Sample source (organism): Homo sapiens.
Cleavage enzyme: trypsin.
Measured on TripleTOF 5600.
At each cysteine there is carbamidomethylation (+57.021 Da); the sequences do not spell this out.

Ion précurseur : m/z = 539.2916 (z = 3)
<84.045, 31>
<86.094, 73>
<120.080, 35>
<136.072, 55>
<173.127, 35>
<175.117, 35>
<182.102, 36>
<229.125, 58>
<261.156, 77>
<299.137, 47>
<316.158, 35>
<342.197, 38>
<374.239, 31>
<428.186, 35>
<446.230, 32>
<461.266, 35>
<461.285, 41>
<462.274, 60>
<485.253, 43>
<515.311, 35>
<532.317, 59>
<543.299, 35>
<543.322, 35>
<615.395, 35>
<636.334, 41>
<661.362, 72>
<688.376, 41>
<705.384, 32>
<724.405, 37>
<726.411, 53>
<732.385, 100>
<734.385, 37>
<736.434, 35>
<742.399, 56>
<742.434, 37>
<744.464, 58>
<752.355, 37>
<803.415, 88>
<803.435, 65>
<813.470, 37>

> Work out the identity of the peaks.
y2 +NK = 261.16, y3 +L = 374.24, y4 +S = 461.27, y5 +A = 532.32, y6 +E = 661.36, y7 +A = 732.39, y8 +A = 803.44, b5 = 543.32, b7 +QA = 742.40, y14-H2O(2+) = 705.38, b3-H2O = 299.14, b7-H2O = 724.41, imm. E-H2O = 84.05, imm. L/I = 86.09

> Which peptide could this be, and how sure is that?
{"STQLLQAAAAEASLNK": "very high"}

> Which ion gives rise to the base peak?
Peak at m/z 732.385, assigned y7: the last 7 residues (AEASLNK), charge 1+.